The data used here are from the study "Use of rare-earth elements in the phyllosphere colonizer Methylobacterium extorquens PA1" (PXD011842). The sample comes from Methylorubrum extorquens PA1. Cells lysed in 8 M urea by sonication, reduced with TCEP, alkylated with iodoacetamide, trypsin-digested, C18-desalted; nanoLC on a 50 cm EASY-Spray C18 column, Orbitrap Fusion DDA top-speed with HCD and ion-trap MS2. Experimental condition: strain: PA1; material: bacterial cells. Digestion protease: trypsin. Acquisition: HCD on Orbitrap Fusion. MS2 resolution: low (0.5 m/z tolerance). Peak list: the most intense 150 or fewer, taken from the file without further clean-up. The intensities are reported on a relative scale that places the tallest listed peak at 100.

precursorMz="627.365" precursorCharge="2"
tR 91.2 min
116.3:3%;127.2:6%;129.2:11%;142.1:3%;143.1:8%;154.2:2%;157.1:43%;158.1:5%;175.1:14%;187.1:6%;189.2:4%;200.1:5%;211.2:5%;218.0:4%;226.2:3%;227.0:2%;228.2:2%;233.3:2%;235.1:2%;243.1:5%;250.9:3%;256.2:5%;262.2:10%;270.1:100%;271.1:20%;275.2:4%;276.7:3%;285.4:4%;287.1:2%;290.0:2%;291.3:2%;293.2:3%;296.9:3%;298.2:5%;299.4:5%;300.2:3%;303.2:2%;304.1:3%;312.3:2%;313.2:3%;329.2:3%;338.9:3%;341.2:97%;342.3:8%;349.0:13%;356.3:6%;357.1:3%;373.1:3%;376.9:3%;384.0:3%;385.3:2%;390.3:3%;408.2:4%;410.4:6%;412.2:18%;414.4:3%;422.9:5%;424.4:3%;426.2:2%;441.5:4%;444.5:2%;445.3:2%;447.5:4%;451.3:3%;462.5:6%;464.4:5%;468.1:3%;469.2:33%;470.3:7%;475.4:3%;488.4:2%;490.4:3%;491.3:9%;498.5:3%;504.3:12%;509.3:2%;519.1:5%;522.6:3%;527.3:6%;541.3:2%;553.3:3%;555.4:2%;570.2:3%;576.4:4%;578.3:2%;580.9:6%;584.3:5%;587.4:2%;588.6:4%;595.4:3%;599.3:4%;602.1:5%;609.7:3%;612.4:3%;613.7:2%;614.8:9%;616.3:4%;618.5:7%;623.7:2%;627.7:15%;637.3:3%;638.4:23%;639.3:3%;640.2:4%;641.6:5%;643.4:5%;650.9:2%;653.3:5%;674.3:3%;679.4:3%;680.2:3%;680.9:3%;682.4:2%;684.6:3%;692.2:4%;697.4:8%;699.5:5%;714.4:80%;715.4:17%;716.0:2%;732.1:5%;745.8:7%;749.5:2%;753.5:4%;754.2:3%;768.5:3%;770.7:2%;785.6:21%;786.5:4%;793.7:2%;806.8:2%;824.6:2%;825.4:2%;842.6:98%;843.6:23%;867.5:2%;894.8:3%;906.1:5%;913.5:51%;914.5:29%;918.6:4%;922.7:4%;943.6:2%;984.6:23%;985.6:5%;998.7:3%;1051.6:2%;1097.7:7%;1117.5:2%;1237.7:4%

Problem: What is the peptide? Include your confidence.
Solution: [+43.0058]-LLAAGAPLTVER
P(correct): 0.90

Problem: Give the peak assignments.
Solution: 175.1: y1 +R; 304.1: y2 +E; 504.3: y4 +TV; 714.4: y6 +PL; 785.6: y7 +A; 842.6: y8 +G; 913.5: y9 +A; 984.6: y10 +A; 1097.7: y11 +L; 157.1: b1 +[+43.0058]-L; 270.1: b2 +L; 341.2: b3 +A; 412.2: b4 +A; 469.2: b5 +G; 287.1: y2-NH3; 599.3: y5-H2O; 697.4: y6-NH3; 349.0: y6-H2O++; 768.5: y7-NH3; 825.4: y8-NH3; 451.3: b5-H2O; 129.2: a1; 470.3: b5 M+1; 715.4: y6 M+1; 786.5: y7 M+1; 843.6: y8 M+1; 914.5: y9 M+1; 985.6: y10 M+1

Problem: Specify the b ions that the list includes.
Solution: b1, b2, b3, b4 and b5.